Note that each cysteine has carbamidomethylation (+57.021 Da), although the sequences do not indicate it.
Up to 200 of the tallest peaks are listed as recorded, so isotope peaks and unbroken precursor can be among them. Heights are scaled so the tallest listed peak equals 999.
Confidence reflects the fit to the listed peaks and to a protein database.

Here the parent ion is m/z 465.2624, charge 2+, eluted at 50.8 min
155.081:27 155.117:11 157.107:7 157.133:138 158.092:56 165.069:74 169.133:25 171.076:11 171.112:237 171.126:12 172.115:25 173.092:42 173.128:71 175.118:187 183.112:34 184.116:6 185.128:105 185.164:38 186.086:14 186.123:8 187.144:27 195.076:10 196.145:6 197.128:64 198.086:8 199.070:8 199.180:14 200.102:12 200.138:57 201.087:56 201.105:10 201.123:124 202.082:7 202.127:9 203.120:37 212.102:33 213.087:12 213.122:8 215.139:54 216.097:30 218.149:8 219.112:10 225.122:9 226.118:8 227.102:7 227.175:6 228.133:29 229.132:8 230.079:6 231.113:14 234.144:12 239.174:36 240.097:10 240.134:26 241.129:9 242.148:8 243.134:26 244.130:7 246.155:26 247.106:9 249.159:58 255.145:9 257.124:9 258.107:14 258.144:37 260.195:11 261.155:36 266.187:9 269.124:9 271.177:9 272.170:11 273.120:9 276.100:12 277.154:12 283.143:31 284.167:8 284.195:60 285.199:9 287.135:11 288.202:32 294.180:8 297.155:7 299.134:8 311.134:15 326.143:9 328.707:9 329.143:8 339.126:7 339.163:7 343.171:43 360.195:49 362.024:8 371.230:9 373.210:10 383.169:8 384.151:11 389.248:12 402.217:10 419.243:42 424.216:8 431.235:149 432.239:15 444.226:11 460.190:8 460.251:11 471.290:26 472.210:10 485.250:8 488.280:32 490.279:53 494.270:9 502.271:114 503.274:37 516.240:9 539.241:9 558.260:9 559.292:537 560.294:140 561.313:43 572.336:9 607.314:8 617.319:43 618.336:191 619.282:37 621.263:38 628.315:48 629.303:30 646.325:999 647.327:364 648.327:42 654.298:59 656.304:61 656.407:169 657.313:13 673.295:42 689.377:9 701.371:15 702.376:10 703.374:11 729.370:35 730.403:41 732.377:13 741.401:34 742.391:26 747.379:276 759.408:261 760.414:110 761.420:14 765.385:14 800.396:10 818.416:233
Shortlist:
1. GLLSGAANAR - secure, 99%
Modifications: none; Formula: C38H68N14O13; Precursor mass error: +1.3 ppm; Share of listed intensity explained: 56%; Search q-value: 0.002; Neutral mass: 928.510 Da; Stretches of unproven order: G1-L2
Annotation: 157.107: y1-H2O; 158.092: y1-NH3; 171.112: b2; 172.115: b2 13C; 173.128: LS-CO internal; 175.118: y1; 183.112: LS-H2O internal; 184.116: LS-H2O internal 13C; 186.086: AN internal; 198.086: SGA-H2O internal; 199.180: LL-CO internal; 200.102: GAA internal; 201.123: LS internal; 202.127: LS internal 13C; 216.097: SGA internal; 227.175: LL internal; 229.132: y2-NH3; 240.134: LSG-H2O internal; 246.155: y2; 257.124: AAN internal; 258.144: LSG internal; 266.187: b3-H2O; 284.195: b3; 285.199: b3 13C; 287.135: SGAA internal; 343.171: y3-NH3; 360.195: y3; 371.230: b4; 431.235: y4; 432.239: y4 13C; 485.250: y5-NH3; 502.271: y5; 503.274: y5 13C; 559.292: y6; 560.294: y6 13C; 628.315: y7-H2O; 629.303: y7-NH3; 646.325: y7; 647.327: y7 13C; 648.327: y7 13C2; 741.401: y8-H2O; 759.408: y8; 760.414: y8 13C; 761.420: y8 13C2

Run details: Proteins were proteolysed with trypsin. Measured on Q Exactive.